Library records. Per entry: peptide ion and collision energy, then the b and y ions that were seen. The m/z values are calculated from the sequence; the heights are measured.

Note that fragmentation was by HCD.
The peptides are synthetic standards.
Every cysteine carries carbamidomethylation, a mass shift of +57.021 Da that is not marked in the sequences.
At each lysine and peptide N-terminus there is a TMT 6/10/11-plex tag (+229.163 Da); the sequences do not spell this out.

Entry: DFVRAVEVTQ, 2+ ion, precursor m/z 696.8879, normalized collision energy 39
(147.076, 0.70) "y1+" / (248.124, 0.51) "y2+" / (345.197, 0.76) "b1+" / (347.193, 0.03) "y3+" / (401.725, 0.13) "y7++" / (409.740, 0.10) "b5++" /
(451.259, 0.03) "y8++" / (459.274, 0.13) "b6++" / (492.266, 0.32) "b2+" / (523.795, 1.00) "b7++" / (573.329, 0.22) "b8++" / (591.334, 0.21) "b3+" /
(623.853, 0.18) "b9++" / (747.435, 0.03) "b4+" / (802.442, 0.18) "y7+" / (818.472, 0.02) "b5+" / (901.510, 0.15) "y8+" / (1046.583, 0.23) "b7+" /
(1048.579, 0.26) "y9+" / (1145.652, 0.04) "b8+"

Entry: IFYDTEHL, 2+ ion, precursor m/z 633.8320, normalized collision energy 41
(269.161, 0.35) "y2+" / (343.254, 0.37) "b1+" / (398.203, 0.01) "y3+" / (490.323, 0.41) "b2+" / (499.251, 0.02) "y4+" / (614.278, 0.01) "y5+" /
(653.386, 0.17) "b3+" / (768.413, 1.00) "b4+" / (869.461, 0.28) "b5+" / (924.410, 0.01) "y7+" / (998.503, 0.21) "b6+"

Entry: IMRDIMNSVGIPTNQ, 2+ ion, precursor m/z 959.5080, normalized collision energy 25
(147.076, 0.03) "y1+" / (261.119, 0.12) "y2+" / (343.254, 0.02) "b1+" / (362.167, 0.03) "y3+" / (459.220, 1.00) "y4+" / (572.304, 0.02) "y5+" /
(629.325, 0.03) "y6+" / (645.349, 0.02) "b9++" / (673.860, 0.09) "b10++" / (728.394, 0.02) "y7+" / (730.402, 0.20) "b11++" / (745.423, 0.05) "b4+" /
(778.928, 0.02) "b12++" / (829.452, 0.03) "b13++" / (858.507, 0.02) "b5+" / (886.473, 0.09) "b14++" / (989.547, 0.02) "b6+" / (1103.590, 0.02) "b7+" /
(1190.622, 0.02) "b8+" / (1289.691, 0.06) "b9+" / (1346.712, 0.03) "b10+" / (1459.796, 0.39) "b11+" / (1657.897, 0.01) "b13+"

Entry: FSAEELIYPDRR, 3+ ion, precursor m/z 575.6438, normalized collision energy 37
(166.114, 1.00) "y2++" / (175.119, 0.41) "y1+" / (272.154, 0.13) "y4++" / (331.220, 0.23) "y2+" / (353.685, 0.15) "y5++" / (377.239, 0.07) "b1+" /
(410.227, 0.07) "y6++" / (464.271, 0.08) "b2+" / (466.769, 0.16) "y7++" / (531.291, 0.06) "y8++" / (535.308, 0.17) "b3+" / (543.300, 0.17) "y4+" /
(595.812, 0.01) "y9++" / (631.330, 0.01) "y10++" / (664.350, 0.32) "b4+" / (674.846, 0.06) "y11++" / (706.363, 0.09) "y5+" / (775.906, 0.04) "b11++" /
(793.393, 0.64) "b5+" / (819.447, 0.03) "y6+" / (906.477, 0.38) "b6+" / (1019.561, 0.14) "b7+" / (1182.624, 0.03) "b8+" / (1394.704, 0.04) "b10+"

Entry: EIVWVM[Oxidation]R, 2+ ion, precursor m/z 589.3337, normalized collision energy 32
(175.119, 0.90) "y1+" / (359.213, 0.52) "b1+" / (421.223, 0.02) "y3+" / (472.297, 0.35) "b2+" / (571.365, 1.00) "b3+" / (607.302, 0.06) "y4+" /
(706.370, 0.06) "y5+" / (757.445, 0.79) "b4+" / (819.455, 0.14) "y6+" / (856.513, 0.69) "b5+" / (1003.548, 0.08) "b6+"

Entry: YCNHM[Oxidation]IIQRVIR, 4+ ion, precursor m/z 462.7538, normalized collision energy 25
(175.119, 0.14) "y1+" / (272.190, 0.03) "y4++" / (288.203, 0.06) "y2+" / (336.219, 0.03) "y5++" / (387.271, 0.08) "y3+" / (392.761, 0.18) "y6++" /
(393.234, 0.06) "b1+" / (394.569, 0.52) "y9+++" / (402.687, 0.63) "b4++" / (432.584, 0.03) "y10+++" / (449.303, 0.98) "y7++" / (476.204, 0.31) "b5++" /
(485.927, 0.03) "y11+++" / (487.915, 0.08) "b9+++" / (520.937, 0.03) "b10+++" / (522.821, 1.00) "y8++" / (532.746, 0.17) "b6++" / (553.264, 0.17) "b2+" /
(558.632, 0.06) "b11+++" / (589.288, 0.06) "b7++" / (591.350, 0.15) "y9++" / (667.307, 0.58) "b3+" / (728.387, 0.03) "y11++" / (804.366, 0.03) "b4+"

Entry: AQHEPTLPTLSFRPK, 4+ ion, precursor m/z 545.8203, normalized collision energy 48
(283.666, 0.13) "b3++" / (301.207, 0.44) "b1+" / (348.187, 0.11) "b4++" / (376.276, 0.09) "y1+" / (388.753, 0.01) "y4++" / (396.714, 0.04) "b5++" /
(429.266, 1.00) "b2+" / (432.269, 0.03) "y5++" / (473.328, 0.35) "y2+" / (488.811, 0.04) "y6++" / (539.335, 0.10) "y7++" / (566.325, 0.23) "b3+" /
(587.861, 0.21) "y8++" / (629.430, 0.01) "y3+" / (644.403, 0.03) "y9++" / (694.927, 0.02) "y10++" / (695.367, 0.08) "b4+" / (776.498, 0.01) "y4+" /
(863.530, 0.03) "y5+" / (976.614, 0.02) "y6+" / (1077.662, 0.04) "y7+" / (1174.715, 0.12) "y8+" / (1287.799, 0.01) "y9+"